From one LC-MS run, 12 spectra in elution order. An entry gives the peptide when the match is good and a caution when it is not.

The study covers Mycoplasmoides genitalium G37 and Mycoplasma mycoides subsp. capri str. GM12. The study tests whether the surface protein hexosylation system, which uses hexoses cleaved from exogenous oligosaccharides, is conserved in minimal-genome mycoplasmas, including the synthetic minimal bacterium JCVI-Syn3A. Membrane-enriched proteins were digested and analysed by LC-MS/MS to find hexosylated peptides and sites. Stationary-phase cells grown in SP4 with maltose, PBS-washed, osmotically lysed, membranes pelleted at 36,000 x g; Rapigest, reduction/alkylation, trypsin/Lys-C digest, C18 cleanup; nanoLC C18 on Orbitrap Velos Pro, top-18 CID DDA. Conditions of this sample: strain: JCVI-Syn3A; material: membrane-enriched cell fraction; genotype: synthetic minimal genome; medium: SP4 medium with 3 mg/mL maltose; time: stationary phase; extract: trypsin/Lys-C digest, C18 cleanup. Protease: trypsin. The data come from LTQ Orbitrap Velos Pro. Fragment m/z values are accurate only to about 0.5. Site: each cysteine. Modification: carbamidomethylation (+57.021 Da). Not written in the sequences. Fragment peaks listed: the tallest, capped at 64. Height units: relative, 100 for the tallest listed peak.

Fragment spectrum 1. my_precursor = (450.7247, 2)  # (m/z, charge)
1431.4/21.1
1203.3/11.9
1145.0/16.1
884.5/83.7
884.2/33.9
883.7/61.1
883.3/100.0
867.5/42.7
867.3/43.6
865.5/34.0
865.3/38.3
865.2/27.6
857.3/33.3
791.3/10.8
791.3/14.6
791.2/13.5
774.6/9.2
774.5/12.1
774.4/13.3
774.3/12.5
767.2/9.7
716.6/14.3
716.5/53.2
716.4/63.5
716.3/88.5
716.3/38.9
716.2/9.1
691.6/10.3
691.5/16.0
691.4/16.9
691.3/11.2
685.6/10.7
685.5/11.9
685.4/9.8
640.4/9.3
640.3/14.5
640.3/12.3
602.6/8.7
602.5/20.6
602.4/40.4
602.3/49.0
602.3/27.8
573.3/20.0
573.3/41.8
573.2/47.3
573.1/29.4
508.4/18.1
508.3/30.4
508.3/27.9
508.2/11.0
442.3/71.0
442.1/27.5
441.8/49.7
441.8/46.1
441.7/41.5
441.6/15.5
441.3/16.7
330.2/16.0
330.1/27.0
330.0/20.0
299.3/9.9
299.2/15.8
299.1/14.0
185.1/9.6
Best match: AINPEDNK (prob. 30%)
Matched peaks: 185.1 = b2, 299.2 = b3, 441.8 = precursor-H2O++, 508.3 = b5-NH3, 602.3 = y5, 640.3 = b6, 716.3 = y6

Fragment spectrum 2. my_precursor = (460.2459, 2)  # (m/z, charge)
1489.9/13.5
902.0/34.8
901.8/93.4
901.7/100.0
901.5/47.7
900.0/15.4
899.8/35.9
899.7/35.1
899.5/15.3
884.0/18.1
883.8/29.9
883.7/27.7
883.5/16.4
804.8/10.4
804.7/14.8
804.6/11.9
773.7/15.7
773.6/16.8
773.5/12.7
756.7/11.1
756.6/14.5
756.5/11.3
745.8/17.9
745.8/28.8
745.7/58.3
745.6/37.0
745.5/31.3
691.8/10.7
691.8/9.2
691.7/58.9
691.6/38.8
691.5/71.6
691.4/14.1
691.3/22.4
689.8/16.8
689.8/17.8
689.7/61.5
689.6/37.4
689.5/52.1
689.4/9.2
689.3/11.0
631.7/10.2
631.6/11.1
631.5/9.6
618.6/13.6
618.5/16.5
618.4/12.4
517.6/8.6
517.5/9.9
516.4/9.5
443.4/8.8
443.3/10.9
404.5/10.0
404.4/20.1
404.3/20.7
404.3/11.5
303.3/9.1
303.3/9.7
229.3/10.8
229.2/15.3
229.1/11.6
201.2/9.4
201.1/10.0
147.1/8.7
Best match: SSNNITGVK (prob. 90%)
Chemical formula: C37H66N12O15
Share of listed intensity explained: 12%
Bonds covered: 6 of 8
Matched peaks: 147.1 = y1 or a2, 229.3 = y2-NH3, 303.3 = y3, 404.3 = y4, 516.4 = b5, 517.5 = y5, 631.6 = y6, 745.7 = y7, 756.6 = b8-NH3, 773.6 = b8

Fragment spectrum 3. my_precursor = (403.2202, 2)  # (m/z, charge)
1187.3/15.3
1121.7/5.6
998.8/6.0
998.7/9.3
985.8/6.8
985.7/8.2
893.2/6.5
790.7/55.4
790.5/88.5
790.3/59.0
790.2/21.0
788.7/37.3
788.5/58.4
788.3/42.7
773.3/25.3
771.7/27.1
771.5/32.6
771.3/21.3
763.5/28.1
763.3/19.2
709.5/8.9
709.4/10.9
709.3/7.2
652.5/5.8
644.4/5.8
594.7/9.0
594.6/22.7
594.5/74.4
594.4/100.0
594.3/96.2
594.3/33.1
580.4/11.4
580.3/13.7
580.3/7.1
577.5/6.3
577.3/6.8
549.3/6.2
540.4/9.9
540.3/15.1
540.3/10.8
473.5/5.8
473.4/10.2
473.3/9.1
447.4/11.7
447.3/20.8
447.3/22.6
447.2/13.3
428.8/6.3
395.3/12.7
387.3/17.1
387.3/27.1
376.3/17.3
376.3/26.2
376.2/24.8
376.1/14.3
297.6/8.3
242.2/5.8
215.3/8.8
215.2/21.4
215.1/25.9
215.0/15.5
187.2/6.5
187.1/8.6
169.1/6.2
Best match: unknown

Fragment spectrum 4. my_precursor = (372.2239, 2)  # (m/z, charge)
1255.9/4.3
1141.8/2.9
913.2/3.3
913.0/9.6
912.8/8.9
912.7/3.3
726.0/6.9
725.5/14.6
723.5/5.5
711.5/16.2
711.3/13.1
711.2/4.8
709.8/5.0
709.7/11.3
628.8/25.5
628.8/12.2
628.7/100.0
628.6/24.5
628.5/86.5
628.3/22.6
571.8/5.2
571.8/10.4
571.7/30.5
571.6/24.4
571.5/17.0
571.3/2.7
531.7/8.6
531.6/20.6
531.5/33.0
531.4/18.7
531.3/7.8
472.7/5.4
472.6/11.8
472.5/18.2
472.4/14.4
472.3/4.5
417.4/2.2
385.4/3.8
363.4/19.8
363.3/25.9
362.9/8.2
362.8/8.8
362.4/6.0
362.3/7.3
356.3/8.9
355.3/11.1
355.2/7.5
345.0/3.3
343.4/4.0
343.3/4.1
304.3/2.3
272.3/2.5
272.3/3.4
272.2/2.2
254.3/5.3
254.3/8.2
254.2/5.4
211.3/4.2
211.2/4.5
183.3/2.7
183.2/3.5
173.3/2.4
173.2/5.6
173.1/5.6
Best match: GLTISPR (prob. 45%)
Matched peaks: 254.3 = b3-H2O or y2-H2O, 363.3 = precursor-H2O++, 385.4 = b4, 472.4 = y4 or b5

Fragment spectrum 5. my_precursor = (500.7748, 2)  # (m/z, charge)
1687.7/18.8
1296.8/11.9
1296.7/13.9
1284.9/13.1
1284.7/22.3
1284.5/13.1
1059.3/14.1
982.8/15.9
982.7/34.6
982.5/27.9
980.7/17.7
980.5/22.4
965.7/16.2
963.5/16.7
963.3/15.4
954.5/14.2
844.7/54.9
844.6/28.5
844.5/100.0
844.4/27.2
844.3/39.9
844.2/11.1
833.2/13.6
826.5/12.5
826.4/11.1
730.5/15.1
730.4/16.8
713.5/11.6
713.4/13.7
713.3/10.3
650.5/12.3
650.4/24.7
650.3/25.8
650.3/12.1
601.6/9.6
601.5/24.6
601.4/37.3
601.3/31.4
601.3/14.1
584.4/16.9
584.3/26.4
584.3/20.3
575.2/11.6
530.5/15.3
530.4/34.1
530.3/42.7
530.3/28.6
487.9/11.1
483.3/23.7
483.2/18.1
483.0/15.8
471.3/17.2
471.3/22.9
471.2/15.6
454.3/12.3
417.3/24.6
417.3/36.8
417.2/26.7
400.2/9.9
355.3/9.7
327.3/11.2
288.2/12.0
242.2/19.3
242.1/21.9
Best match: ENNILELR (prob. 70%)
Matched peaks: 288.2 = y2, 400.2 = y3-NH3, 417.3 = y3, 454.3 = b4-NH3, 471.3 = b4, 530.3 = y4, 584.3 = b5, 713.4 = b6, 826.5 = b7

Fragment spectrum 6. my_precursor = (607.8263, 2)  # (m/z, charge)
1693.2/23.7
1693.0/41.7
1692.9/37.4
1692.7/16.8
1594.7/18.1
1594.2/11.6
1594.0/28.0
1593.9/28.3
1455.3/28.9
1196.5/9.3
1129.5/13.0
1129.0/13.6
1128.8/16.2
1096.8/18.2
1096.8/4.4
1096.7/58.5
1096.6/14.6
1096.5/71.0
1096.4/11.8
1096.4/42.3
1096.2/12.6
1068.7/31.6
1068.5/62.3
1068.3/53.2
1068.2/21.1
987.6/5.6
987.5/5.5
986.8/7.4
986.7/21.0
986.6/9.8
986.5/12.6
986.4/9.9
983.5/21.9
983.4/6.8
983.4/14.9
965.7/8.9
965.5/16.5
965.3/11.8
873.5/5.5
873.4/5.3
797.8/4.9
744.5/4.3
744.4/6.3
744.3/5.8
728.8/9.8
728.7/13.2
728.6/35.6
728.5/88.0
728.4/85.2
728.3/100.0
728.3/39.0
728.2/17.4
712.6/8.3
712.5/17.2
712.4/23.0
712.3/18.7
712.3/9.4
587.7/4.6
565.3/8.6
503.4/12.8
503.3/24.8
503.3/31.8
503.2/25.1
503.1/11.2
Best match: VELEQIPVCK (prob. 65%)
Matched peaks: 503.3 = y4, 712.4 = b6, 744.4 = y6, 873.5 = y7, 986.7 = y8, 1068.5 = b9

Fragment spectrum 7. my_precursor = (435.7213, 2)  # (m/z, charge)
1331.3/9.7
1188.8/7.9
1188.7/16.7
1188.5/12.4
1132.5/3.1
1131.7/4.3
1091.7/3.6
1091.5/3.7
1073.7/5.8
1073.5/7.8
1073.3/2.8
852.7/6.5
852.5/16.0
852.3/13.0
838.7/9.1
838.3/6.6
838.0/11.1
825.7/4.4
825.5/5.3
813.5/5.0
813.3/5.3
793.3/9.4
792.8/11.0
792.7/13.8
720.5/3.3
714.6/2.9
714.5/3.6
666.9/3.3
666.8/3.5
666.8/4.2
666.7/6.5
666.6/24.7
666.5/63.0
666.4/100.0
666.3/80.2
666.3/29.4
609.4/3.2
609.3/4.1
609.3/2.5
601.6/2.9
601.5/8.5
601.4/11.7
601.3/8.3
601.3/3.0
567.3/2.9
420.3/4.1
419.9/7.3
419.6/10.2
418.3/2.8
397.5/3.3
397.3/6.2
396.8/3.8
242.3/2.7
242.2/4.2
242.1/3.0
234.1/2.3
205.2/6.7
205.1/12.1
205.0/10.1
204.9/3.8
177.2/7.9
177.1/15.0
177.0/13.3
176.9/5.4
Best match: GFGDFLSK (prob. 50%)
Matched peaks: 177.1 = a2, 205.1 = b2, 666.4 = y6, 813.3 = y7

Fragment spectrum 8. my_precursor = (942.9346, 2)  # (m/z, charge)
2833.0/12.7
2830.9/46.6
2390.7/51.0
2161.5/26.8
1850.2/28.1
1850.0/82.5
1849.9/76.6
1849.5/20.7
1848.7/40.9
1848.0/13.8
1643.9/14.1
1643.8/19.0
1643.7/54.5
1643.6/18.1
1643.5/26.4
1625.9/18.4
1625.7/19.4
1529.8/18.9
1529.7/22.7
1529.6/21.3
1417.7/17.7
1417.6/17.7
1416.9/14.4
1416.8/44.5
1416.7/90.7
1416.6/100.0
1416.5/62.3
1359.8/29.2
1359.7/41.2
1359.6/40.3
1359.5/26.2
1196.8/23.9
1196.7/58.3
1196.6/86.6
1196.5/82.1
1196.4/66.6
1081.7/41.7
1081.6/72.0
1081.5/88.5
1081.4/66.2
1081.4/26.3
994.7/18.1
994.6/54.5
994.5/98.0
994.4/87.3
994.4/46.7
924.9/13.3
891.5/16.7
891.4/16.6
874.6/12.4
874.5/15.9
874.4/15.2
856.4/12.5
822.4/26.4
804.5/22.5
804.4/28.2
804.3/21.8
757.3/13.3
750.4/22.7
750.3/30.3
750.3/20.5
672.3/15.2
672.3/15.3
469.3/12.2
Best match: unassigned

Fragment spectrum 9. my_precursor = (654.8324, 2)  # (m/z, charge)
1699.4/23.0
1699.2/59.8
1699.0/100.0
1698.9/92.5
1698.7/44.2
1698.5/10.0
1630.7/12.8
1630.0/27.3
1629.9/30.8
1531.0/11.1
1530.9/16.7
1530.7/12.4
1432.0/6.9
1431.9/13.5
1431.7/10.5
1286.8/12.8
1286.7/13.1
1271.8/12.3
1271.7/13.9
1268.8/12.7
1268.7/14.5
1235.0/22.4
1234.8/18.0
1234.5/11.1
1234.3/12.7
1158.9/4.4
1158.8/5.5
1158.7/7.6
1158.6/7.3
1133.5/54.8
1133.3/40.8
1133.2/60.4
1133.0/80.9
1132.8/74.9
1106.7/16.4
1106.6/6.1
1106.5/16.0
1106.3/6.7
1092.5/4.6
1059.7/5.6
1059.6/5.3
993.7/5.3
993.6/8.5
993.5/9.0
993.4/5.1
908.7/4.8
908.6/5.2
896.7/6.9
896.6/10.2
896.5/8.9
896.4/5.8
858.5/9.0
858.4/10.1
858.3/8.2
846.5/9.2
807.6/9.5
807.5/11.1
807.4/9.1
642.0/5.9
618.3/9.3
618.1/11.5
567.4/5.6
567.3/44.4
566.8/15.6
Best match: no reliable match

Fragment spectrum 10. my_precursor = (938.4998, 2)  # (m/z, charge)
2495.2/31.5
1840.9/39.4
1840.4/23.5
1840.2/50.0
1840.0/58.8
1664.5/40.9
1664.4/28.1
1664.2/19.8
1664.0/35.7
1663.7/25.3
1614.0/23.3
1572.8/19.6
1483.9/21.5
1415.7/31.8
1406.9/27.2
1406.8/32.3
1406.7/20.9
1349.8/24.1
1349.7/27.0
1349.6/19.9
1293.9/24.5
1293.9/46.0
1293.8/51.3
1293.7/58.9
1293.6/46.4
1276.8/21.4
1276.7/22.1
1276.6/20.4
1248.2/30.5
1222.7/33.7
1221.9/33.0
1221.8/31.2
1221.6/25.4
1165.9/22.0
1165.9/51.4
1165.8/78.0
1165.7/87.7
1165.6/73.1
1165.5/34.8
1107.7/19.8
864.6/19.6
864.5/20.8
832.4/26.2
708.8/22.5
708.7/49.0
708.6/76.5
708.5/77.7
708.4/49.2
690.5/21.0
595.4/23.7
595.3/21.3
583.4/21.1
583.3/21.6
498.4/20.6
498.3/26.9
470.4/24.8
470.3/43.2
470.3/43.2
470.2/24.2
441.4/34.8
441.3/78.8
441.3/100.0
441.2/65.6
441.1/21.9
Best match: no reliable match

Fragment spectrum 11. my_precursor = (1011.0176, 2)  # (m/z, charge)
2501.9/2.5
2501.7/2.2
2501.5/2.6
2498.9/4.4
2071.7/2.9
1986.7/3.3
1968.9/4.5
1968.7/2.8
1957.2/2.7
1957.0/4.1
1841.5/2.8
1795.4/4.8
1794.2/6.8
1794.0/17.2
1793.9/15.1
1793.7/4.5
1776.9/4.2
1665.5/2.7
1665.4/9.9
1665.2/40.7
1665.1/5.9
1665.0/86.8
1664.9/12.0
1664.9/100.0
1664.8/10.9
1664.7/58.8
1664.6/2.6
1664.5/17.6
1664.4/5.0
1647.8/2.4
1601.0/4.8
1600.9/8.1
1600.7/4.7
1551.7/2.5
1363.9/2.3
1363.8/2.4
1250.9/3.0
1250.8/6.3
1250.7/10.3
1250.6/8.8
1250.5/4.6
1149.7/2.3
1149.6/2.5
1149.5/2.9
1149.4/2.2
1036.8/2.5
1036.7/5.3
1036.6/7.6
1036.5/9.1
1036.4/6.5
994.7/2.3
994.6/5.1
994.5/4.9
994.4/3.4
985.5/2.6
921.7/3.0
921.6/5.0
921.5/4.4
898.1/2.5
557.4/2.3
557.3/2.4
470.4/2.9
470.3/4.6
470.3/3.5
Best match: NIEPGM(ox)ITIDSNYSPIIK (prob. 95%)
Chemical formula: C89H145N21O30S
Share of listed intensity explained: 28%
Bonds covered: 9 of 17
Matched peaks: 470.3 = y4, 557.3 = y5, 921.6 = y8, 985.5 = b9, 1036.5 = y9, 1149.5 = y10, 1250.7 = y11, 1363.8 = y12, 1551.7 = b14, 1647.8 = y15-NH3, 1664.9 = y15, 1776.9 = y16-NH3, 1794.0 = y16

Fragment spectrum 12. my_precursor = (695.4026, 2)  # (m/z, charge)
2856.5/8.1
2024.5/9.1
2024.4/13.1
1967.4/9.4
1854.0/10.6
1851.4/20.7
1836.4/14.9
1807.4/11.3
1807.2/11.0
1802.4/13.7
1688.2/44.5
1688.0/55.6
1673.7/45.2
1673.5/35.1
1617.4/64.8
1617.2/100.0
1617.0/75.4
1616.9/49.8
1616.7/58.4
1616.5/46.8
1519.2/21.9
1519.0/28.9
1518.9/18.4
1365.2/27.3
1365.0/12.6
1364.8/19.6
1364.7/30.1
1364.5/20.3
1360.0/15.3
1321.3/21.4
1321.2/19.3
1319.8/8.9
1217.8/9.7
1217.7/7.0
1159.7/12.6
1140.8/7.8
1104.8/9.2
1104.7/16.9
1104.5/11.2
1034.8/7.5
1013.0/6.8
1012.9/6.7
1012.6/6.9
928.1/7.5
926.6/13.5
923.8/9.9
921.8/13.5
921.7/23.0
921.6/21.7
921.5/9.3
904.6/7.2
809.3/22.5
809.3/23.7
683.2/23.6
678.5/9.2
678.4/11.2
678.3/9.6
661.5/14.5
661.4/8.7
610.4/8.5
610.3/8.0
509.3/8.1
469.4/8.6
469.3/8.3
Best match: no confident match